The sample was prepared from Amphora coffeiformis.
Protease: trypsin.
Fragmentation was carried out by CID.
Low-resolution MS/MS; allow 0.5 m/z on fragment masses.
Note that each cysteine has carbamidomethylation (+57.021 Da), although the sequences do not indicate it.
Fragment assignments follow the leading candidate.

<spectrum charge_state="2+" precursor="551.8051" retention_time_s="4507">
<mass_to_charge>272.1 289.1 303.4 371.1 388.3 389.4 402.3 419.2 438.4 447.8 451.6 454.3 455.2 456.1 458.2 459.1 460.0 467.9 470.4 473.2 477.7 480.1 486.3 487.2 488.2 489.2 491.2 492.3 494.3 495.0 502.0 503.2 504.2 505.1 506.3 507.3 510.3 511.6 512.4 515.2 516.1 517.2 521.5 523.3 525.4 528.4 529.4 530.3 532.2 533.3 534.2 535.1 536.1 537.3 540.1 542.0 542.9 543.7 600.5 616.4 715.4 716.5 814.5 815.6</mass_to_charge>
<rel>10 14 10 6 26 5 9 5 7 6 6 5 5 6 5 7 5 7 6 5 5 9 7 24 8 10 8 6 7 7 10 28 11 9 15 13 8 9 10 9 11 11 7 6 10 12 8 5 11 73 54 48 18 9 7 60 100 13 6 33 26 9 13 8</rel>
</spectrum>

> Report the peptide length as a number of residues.
The peptide is 9 residues long.

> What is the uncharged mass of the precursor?
1101.596 Da, calculated as (m/z − 1.00728) × 2.

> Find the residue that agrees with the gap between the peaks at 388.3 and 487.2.
The gap amounts to 98.9; the matching residue is valine (V) at residue mass 99.1.

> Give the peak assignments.
y2+ +QR at 303.4, y3+ +V at 402.3, y4+ +T at 503.2, y5+ +L at 616.4, y6+ +V at 715.4, y7+ +V at 814.5, b2+ +CQ at 289.1, b3+ +V at 388.3, b4+ +V at 487.2, b5+ +L at 600.5, y4-NH3+ at 486.3, b2-NH3+ at 272.1, b3-NH3+ at 371.1, p-H2O++ at 542.9, b3+ isotope at 389.4, b4+ isotope at 488.2, y4+ isotope at 504.2, y6+ isotope at 716.5, y7+ isotope at 815.6

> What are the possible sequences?
CQVVLTVQR
Posterior probability: 99%

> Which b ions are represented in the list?
b2, b3, b4 and b5.

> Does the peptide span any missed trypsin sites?
None.

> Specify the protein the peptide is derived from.
VWFD domain-containing protein (A0A516EZ61), residues 411 to 419.

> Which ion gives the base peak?
It is p-H2O++ at m/z 542.9: the whole peptide after loss of water.